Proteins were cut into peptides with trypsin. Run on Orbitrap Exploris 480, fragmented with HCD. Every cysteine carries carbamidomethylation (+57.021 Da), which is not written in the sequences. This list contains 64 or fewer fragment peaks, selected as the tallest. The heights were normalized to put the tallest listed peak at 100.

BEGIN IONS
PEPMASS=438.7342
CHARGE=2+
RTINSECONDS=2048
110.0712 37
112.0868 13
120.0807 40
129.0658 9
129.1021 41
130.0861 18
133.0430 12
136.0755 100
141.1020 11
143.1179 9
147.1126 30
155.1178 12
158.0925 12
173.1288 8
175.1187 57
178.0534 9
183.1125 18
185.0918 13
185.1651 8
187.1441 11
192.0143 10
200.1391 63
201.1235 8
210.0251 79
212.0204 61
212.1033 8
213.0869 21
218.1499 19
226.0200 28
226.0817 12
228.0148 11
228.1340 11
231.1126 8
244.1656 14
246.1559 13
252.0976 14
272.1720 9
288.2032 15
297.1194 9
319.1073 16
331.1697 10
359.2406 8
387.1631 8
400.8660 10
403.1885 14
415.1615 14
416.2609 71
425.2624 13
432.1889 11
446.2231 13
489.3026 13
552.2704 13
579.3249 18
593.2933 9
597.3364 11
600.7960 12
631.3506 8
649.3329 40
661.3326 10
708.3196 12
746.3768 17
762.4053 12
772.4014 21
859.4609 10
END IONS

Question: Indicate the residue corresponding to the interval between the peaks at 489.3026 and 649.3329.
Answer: Observed difference: 160.0303. Matching residue: cysteine (C) with carbamidomethylation. Residue mass: 160.0306.

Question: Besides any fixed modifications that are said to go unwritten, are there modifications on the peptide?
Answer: No, none.

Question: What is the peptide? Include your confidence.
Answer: NLCSAIAK 98%

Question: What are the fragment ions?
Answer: 129.1021 = y1-H2O; 130.0861 = y1-NH3; 133.0430 = C(cam) immonium; 147.1126 = y1; 200.1391 = a2; 201.1235 = y2-NH3; 218.1499 = y2; 228.1340 = b2; 489.3026 = y5; 649.3329 = y6